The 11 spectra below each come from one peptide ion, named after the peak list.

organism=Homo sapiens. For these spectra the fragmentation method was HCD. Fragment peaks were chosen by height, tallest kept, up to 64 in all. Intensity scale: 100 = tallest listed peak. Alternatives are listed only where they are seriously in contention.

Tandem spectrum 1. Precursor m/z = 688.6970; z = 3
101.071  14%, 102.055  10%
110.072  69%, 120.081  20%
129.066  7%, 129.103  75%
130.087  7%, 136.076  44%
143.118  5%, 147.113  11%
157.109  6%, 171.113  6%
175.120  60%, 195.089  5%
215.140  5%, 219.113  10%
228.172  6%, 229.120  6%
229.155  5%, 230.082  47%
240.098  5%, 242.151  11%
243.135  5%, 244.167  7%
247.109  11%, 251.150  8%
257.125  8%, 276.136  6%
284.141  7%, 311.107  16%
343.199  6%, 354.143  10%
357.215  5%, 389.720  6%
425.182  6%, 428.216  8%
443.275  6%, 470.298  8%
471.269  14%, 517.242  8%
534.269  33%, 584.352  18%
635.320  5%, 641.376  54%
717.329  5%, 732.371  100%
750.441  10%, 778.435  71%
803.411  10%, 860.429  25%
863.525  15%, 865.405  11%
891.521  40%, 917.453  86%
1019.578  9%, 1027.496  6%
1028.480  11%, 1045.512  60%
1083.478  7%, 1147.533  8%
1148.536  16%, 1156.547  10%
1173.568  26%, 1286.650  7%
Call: RTNVLGHLQQGGAPTPFDR
Assignment confidence: 99%
Assignments: 101.071 (immonium Q), 110.072 (immonium H), 120.081 (immonium F), 129.066 (int GA), 143.118 (int LG-28), 157.109 (y1-18), 171.113 (int LG), 175.120 (y1), 195.089 (int GH), 219.113 (y3^2+), 242.151 (int LQ), 251.150 (int HL), 257.125 (int QQ), 389.720 (b7^2+), 443.275 (a4), 471.269 (b4), 517.242 (y4-17), 534.269 (y4), 584.352 (b5), 635.320 (y5), 641.376 (b6), 732.371 (y6), 750.441 (a7), 778.435 (b7), 803.411 (y7), 860.429 (y8), 863.525 (a8), 891.521 (b8), 917.453 (y9), 1019.578 (b9), 1027.496 (y10-18), 1028.480 (y10-17), 1045.512 (y10), 1156.547 (y11-17), 1173.568 (y11), 1286.650 (y12)

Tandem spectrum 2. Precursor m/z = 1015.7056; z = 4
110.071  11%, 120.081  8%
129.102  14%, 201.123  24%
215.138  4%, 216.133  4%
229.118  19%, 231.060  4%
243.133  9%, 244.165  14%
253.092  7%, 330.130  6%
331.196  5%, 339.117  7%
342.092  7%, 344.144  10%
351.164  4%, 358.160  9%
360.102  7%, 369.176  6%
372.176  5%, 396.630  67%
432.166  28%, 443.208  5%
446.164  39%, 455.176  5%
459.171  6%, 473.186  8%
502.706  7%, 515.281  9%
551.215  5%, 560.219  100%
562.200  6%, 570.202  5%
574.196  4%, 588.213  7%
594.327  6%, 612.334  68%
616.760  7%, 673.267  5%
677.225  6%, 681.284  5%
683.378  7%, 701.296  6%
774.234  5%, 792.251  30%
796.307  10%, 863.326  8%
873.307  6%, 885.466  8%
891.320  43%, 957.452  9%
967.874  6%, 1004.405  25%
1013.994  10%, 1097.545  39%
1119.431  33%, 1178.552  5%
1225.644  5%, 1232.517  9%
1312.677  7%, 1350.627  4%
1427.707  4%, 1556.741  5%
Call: HDGHDDDVIDIEDDLDDVIEEVEDSKPDTTAPPSSPK
Assignment confidence: 99%
Assignments: 110.071 (immonium H), 129.102 (y1-18), 201.123 (int ID-28), 215.138 (int IE-28), 216.133 (int SK), 229.118 (int ID), 231.060 (int DD), 243.133 (int IE), 244.165 (y2), 253.092 (b2), 330.130 (int DDV), 331.196 (y3), 339.117 (b6^2+), 342.092 (int EDD-18), 344.144 (int DDL), 358.160 (int DIE), 360.102 (int EDD), 369.176 (int PPSS), 372.176 (int IEE), 396.630 (b7^2+), 446.164 (b8^2+), 459.171 (int DDLD), 473.186 (int DIED), 502.706 (b9^2+), 515.281 (y5), 551.215 (b10-18^2+), 560.219 (b10^2+), 562.200 (b5), 594.327 (y6-18), 612.334 (y6), 616.760 (b11^2+), 677.225 (b6), 681.284 (b12^2+), 792.251 (b7), 796.307 (b14^2+), 863.326 (a8), 873.307 (b8-18), 885.466 (y9), 891.320 (b8), 957.452 (y18^2+), 967.874 (b17^2+), 1004.405 (b9), 1013.994 (y19^2+), 1097.545 (y11), 1119.431 (b10), 1178.552 (y22^2+), 1225.644 (y12), 1232.517 (b11), 1312.677 (y13), 1427.707 (y14), 1556.741 (y15)

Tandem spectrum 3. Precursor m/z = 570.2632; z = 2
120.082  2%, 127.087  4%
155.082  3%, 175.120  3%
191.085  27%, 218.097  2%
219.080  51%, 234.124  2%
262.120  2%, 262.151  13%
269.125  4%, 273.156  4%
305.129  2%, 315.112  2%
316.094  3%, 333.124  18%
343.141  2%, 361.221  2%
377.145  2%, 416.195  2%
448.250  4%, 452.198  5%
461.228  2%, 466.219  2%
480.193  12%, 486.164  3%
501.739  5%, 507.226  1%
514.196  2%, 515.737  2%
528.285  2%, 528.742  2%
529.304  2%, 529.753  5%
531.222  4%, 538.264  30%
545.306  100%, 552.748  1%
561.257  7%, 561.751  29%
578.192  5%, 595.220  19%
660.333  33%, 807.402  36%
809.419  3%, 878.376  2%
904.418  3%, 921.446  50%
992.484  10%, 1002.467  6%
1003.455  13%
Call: M(+15.99)ANFDPSVSR
Assignment confidence: 99%
Assignments: 120.082 (immonium F), 155.082 (b2-64), 175.120 (y1), 191.085 (a2), 219.080 (b2), 234.124 (int NF-28), 262.120 (int NF), 262.151 (y2), 269.125 (b3-64), 273.156 (y5^2+), 305.129 (a3), 315.112 (b3-18), 316.094 (b3-17), 333.124 (b3), 361.221 (y3), 377.145 (int NFD), 416.195 (b4-64), 448.250 (y4), 452.198 (a4), 461.228 (y8^2+), 480.193 (b4), 528.285 (y5-17), 531.222 (b5-64), 538.264 (parent-64^2+), 545.306 (y5), 561.257 (parent-18^2+), 561.751 (parent-17^2+), 578.192 (b5-17), 595.220 (b5), 660.333 (y6), 807.402 (y7), 878.376 (b8), 904.418 (y8-17), 921.446 (y8), 992.484 (y9)

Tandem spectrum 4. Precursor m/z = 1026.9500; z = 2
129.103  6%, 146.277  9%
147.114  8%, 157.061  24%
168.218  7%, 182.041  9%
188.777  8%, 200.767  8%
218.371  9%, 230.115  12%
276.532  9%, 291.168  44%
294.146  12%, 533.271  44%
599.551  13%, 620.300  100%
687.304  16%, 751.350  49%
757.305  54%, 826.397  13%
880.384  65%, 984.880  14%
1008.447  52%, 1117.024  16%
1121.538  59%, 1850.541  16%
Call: (+43.01)-DQTVSDNELQEMSNQGSK
Assignment confidence: 90%
Assignments: 129.103 (y1-18), 147.114 (y1), 230.115 (int QT), 291.168 (y3), 533.271 (y5), 620.300 (y6), 751.350 (y7), 880.384 (y8), 1008.447 (y9), 1121.538 (y10)

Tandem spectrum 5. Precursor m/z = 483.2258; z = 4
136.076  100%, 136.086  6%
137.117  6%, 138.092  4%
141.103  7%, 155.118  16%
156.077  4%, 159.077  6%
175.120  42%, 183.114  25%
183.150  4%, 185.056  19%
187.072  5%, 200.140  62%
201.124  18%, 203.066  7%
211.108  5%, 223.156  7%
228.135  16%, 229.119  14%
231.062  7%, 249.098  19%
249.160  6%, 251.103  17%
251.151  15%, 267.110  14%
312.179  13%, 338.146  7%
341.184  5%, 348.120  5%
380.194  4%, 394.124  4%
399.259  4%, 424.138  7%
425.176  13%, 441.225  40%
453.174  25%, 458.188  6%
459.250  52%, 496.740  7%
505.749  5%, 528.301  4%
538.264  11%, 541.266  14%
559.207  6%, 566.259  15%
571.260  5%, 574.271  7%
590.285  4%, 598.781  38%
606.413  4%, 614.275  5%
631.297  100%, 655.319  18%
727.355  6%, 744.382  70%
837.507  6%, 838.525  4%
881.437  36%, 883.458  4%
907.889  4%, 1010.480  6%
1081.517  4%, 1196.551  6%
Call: NLDDYIDAEHLGDFHR
Assignment confidence: 99%
Assignments: 136.076 (immonium Y), 159.077 (int DA-28), 175.120 (y1), 187.072 (int DA), 200.140 (a2), 201.124 (int LD-28), 203.066 (int DD-28), 211.108 (b2-17), 223.156 (int HL-28), 228.135 (b2), 229.119 (int LD), 231.062 (int DD), 249.098 (int EH-18), 251.151 (int HL), 267.110 (int EH), 312.179 (y2), 338.146 (int AEH), 380.194 (int EHL), 394.124 (int DDY), 441.225 (y7^2+), 453.174 (int DAEH), 458.188 (b4), 459.250 (y3), 496.740 (y8-18^2+), 505.749 (y8^2+), 541.266 (y9^2+), 574.271 (y4), 598.781 (y10^2+), 614.275 (y5-17), 631.297 (y5), 655.319 (y11^2+), 727.355 (y6-17), 744.382 (y6), 881.437 (y7), 1010.480 (y8), 1081.517 (y9), 1196.551 (y10)

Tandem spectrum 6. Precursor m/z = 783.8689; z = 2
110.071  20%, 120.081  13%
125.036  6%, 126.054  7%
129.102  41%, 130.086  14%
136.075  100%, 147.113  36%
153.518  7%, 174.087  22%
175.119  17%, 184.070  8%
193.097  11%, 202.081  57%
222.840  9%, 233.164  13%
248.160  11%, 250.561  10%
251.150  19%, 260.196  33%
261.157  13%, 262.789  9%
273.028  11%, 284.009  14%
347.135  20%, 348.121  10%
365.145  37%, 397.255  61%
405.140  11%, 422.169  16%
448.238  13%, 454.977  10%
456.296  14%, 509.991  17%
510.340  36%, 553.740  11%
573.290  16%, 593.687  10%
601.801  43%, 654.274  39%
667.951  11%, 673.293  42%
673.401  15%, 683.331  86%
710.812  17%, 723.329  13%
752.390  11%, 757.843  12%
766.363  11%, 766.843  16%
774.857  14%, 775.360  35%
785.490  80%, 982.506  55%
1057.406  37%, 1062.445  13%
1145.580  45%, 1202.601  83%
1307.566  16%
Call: NSYGYGDHYIHIK
Assignment confidence: 99%
Assignments: 110.071 (immonium H), 129.102 (y1-18), 130.086 (y1-17), 136.075 (immonium Y), 147.113 (y1), 174.087 (a2), 184.070 (b2-18), 202.081 (b2), 251.150 (int IH), 260.196 (y2), 347.135 (b3-18), 348.121 (b3-17), 365.145 (b3), 397.255 (y3), 405.140 (b4-17), 422.169 (b4), 510.340 (y4), 573.290 (y9^2+), 601.801 (y10^2+), 654.274 (b11^2+), 673.401 (y5), 683.331 (y11^2+), 710.812 (b12^2+), 774.857 (parent-18^2+), 775.360 (parent-17^2+), 982.506 (y8), 1057.406 (b9), 1145.580 (y9), 1202.601 (y10)

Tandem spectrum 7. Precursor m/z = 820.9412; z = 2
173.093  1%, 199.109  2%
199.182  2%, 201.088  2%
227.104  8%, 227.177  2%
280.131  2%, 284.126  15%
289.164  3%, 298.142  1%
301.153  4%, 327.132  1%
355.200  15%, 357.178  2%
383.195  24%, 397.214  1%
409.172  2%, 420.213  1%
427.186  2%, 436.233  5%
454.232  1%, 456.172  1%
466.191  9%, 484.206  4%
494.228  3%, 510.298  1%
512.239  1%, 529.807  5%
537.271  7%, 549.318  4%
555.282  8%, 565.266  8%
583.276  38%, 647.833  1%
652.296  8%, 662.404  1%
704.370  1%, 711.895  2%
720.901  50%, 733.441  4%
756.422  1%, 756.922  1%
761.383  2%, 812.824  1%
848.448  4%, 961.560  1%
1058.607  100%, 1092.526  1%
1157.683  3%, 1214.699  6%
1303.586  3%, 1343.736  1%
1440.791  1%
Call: EAPEGVPIDAIIFGGR
Assignment confidence: 99%
Assignments: 173.093 (a2), 199.109 (int PE-28), 199.182 (int II-28), 201.088 (b2), 227.104 (int PE), 227.177 (int II), 280.131 (b3-18), 284.126 (int PEG), 289.164 (y3), 298.142 (b3), 383.195 (int PEGV), 397.214 (int PIDA), 409.172 (b4-18), 427.186 (b4), 436.233 (y4), 484.206 (b5), 510.298 (int PIDAI), 529.807 (y10^2+), 549.318 (y5), 555.282 (a6), 565.266 (b6-18), 583.276 (b6), 662.404 (y6), 711.895 (y14-18^2+), 720.901 (y14^2+), 733.441 (y7), 756.422 (y15^2+), 756.922 (y15^2+ 13C), 961.560 (y9), 1058.607 (y10), 1157.683 (y11), 1214.699 (y12), 1343.736 (y13), 1440.791 (y14)

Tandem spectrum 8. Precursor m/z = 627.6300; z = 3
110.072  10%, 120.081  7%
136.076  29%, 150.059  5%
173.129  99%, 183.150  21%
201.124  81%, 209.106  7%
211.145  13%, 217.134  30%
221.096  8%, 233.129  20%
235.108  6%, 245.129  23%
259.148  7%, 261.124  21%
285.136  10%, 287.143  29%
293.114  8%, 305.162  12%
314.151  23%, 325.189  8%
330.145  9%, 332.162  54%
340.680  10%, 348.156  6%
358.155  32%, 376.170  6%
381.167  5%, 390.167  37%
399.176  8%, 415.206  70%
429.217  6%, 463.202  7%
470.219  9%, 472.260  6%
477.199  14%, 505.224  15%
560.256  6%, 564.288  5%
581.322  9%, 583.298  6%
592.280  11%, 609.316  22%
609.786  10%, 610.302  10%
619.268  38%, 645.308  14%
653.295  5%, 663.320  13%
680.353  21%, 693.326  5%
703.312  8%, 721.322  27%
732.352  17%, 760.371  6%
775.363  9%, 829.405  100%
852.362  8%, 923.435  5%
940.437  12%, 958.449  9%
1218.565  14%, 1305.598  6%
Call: SLMPFSPYEPLNFHAM
Assignment confidence: 99%
Assignments: 110.072 (immonium H), 120.081 (immonium F), 136.076 (immonium Y), 150.059 (y1), 173.129 (a2), 183.150 (int PL-28), 201.124 (b2), 209.106 (int HA), 211.145 (int PL), 217.134 (int PF-28), 221.096 (y2), 233.129 (int PY-28), 235.108 (int FS), 245.129 (int PF), 261.124 (int PY), 285.136 (int FH), 293.114 (int YE), 314.151 (b3-18), 325.189 (int PLN), 330.145 (int SPY-18), 332.162 (b3), 348.156 (int SPY), 358.155 (y3), 376.170 (int MPF), 390.167 (int PYE), 399.176 (int NFH), 415.206 (y7^2+), 429.217 (b4), 463.202 (int MPFS), 470.219 (int NFHA), 472.260 (int PLNF), 477.199 (int SPYE), 505.224 (y4), 592.280 (int PFSPY), 609.316 (int PLNFH), 609.786 (y10^2+), 619.268 (y5), 645.308 (b6-18), 663.320 (b6), 680.353 (int PLNFHA), 721.322 (int PFSPYE), 732.352 (y6), 760.371 (b7), 775.363 (y13^2+), 829.405 (y7), 923.435 (b8), 940.437 (y8-18), 958.449 (y8), 1218.565 (y10), 1305.598 (y11)

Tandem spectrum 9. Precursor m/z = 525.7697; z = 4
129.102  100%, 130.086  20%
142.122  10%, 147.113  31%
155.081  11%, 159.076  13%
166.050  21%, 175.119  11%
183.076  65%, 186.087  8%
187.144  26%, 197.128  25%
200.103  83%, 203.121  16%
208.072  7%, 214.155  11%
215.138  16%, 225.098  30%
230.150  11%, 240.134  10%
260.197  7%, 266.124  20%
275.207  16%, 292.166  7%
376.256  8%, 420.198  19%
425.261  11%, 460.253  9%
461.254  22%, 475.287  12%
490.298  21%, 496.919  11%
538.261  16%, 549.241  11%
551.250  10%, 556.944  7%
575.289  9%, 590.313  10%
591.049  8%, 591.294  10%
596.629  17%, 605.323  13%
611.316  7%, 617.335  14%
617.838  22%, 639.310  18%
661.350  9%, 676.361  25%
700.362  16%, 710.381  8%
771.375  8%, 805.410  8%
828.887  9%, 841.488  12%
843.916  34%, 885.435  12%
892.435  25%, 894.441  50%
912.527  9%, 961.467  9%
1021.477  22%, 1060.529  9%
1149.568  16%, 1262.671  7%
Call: AQITGTEHLKESEADNTKK
Assignment confidence: 99%
Assignments: 129.102 (y1-18), 130.086 (y1-17), 147.113 (y1), 159.076 (int TG), 183.076 (b2-17), 187.144 (int IT-28), 197.128 (int IT-18), 200.103 (b2), 215.138 (int IT), 230.150 (int TK), 275.207 (y2), 376.256 (y3), 490.298 (y4), 575.289 (y10^2+), 596.629 (y16^3+), 605.323 (y5), 676.361 (y6), 700.362 (y12^2+), 805.410 (y7), 843.916 (y15^2+), 885.435 (y16-18^2+), 892.435 (y8), 894.441 (y16^2+), 1021.477 (y9), 1149.568 (y10)

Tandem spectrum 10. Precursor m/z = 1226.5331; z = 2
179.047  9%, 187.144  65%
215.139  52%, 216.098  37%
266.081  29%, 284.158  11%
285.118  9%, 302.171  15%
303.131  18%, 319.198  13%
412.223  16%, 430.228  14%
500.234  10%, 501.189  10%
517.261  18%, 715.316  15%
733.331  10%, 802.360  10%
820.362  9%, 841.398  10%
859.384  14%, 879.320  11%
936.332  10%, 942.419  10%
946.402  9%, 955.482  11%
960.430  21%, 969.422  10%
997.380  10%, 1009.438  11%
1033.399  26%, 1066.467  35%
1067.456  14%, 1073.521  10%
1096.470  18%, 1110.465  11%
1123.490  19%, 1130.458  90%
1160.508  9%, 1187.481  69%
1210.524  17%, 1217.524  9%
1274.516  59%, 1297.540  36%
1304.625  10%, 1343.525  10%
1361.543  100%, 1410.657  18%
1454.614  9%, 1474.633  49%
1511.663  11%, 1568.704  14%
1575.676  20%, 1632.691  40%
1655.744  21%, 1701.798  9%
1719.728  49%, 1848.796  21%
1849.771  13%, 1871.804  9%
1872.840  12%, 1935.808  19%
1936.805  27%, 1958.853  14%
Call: TLSQSSESGTLSSGPPGHTM(+15.99)EVSC(+57.02)
Assignment confidence: 99%
Assignments: 179.047 (y1), 187.144 (a2), 215.139 (b2), 216.098 (int SQ), 266.081 (y2), 284.158 (b3-18), 285.118 (int SQS-18), 302.171 (b3), 303.131 (int SQS), 412.223 (b4-18), 430.228 (b4), 500.234 (b5-17), 517.261 (b5), 715.316 (b7-18), 733.331 (b7), 802.360 (b8-18), 820.362 (b8), 859.384 (b9-18), 879.320 (y7), 960.430 (b10-18), 1033.399 (y9), 1066.467 (y10-64), 1067.456 (y21-17^2+), 1073.521 (b11-18), 1110.465 (y22-18^2+), 1130.458 (y10), 1187.481 (y11), 1217.524 (parent-18^2+), 1274.516 (y12), 1297.540 (y13-64), 1343.525 (y13-18), 1361.543 (y13), 1474.633 (y14), 1568.704 (y16-64), 1575.676 (y15), 1632.691 (y16), 1719.728 (y17), 1848.796 (y18), 1871.804 (y19-64), 1935.808 (y19), 1936.805 (y19 13C), 1958.853 (b20)

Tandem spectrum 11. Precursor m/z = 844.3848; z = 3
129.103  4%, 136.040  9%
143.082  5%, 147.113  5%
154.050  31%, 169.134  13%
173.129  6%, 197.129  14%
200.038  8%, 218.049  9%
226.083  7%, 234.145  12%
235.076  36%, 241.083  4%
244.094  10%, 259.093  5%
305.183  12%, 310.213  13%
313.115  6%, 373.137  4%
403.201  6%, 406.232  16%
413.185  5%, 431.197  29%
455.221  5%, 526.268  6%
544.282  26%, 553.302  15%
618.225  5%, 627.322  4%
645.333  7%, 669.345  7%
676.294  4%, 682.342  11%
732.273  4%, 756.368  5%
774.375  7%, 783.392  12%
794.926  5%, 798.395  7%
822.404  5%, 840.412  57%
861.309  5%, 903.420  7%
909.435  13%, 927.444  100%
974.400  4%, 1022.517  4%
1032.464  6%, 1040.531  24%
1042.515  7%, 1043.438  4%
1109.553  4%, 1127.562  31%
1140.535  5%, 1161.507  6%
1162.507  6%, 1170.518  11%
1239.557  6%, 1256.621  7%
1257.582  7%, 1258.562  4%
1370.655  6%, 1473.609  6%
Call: SM(+15.99)PVITEEEENESLSGTEFTASK
Assignment confidence: 99%
Assignments: 129.103 (y1-18), 147.113 (y1), 169.134 (int PV-28), 197.129 (int PV), 226.083 (int EN-18), 234.145 (y2), 235.076 (b2), 241.083 (int EE-18), 244.094 (int EN), 259.093 (int EE), 305.183 (y3), 310.213 (int PVI), 373.137 (int EEN), 403.201 (a4), 406.232 (y4), 413.185 (b4-18), 431.197 (b4), 455.221 (y9-18^2+), 526.268 (b5-18), 544.282 (b5), 553.302 (y5), 627.322 (b6-18), 645.333 (b6), 669.345 (int PVITEE), 682.342 (y6), 756.368 (b7-18), 774.375 (b7), 783.392 (y7), 822.404 (y8-18), 840.412 (y8), 903.420 (b8), 909.435 (y9-18), 927.444 (y9), 1022.517 (y10-18), 1032.464 (b9), 1040.531 (y10), 1109.553 (y11-18), 1127.562 (y11), 1140.535 (y21-17^2+), 1161.507 (b10), 1162.507 (b10 13C), 1256.621 (y12), 1370.655 (y13), 1473.609 (b13-18)